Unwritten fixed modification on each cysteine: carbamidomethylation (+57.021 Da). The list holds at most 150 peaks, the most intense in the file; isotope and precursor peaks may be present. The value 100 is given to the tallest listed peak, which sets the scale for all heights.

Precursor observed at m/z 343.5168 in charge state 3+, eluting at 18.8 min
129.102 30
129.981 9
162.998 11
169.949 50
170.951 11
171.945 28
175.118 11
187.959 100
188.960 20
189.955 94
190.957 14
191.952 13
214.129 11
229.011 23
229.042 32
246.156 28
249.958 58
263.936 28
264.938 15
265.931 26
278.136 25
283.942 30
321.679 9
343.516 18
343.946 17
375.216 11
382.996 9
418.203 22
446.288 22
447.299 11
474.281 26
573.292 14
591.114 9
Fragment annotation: 175.12 is y1+; 246.16 is y2+; 418.20 is y4+; 278.14 is y5++; 375.22 is b3+; 474.28 is b4+; 446.29 is a4+; 343.52 is precursor+++
Interpretation: RFAVHGDAR
Reliability: firm, 99%
Elemental formula: C44H69N17O12 | Calculated monoisotopic mass: 1027.5312 Da | Mass error: -2.5 ppm | Protein: Tubulin polymerization-promoting protein (TPPP, O94811) | Position in protein: 57-65 | Taxon: Homo sapiens | Precursor neutral mass: 1027.529 Da

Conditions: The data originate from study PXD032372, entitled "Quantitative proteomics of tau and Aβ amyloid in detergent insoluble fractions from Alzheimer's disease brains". The sample was obtained from Homo sapiens. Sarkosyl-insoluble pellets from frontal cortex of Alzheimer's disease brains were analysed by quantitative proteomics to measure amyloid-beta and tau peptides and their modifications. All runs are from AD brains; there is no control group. Conditions of this sample: material: frontal cortex; clinical group: Alzheimer's disease. Enzyme: trypsin. Fragmentation by HCD; spectra measured on Orbitrap Eclipse.